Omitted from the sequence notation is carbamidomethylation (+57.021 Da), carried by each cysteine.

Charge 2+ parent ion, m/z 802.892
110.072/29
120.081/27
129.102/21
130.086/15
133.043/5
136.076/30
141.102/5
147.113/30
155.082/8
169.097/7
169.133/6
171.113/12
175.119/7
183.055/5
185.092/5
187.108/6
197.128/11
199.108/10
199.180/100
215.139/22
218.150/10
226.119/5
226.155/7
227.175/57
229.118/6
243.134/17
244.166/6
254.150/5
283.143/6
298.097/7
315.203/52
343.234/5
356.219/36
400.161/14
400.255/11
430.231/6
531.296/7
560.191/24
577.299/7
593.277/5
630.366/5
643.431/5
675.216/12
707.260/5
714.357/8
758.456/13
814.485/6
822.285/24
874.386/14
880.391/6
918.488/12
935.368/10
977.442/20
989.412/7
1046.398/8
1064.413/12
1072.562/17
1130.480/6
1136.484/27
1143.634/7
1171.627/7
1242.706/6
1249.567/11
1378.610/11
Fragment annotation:
147.113 y(1) +K
218.150 y(2) +A
315.203 y(3) +P
430.231 y(4) +D
577.299 y(5) +F
714.357 y(6) +H
874.386 y(7) +C
989.412 y(8) +D
1136.484 y(9) +F
1249.567 y(10) +I
1378.610 y(11) +E
227.175 b(2) +LI
356.219 b(3) +E
129.102 y(1)-H2O
130.086 y(1)-NH3
199.180 a(2)
141.102 int(PA-CO)
169.097 int(PA)
215.139 int(IE-CO)
243.134 int(IE)
298.097 int(CH)
400.161 int(HFD)
560.191 int(FDCH)
110.072 imm(H)
120.081 imm(F)
133.043 imm(C(cam))
Suggested sequence: LIEIFDCHFDPAK
Reliability: very high
Mods: only the fixed ones | Formula: C74H109N17O21S | Calculated mass: 1603.7705 Da | Explained intensity: 62% | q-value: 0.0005 | Order taken from the database: none

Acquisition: The study's record names Spodoptera frugiperda and Trichoplusia ni. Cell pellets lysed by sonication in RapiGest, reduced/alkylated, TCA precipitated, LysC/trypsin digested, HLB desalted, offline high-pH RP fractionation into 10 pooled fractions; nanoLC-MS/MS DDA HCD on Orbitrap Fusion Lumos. Sample conditions: strain: Sf21; material: cells; extract: tryptic peptides, high pH reversed-phase prefractionated; method: MaxQuant Andromeda peak list, HCD FTMS. Enzyme: trypsin. Fragments with a clear isotope pattern were recalculated as singly charged ions.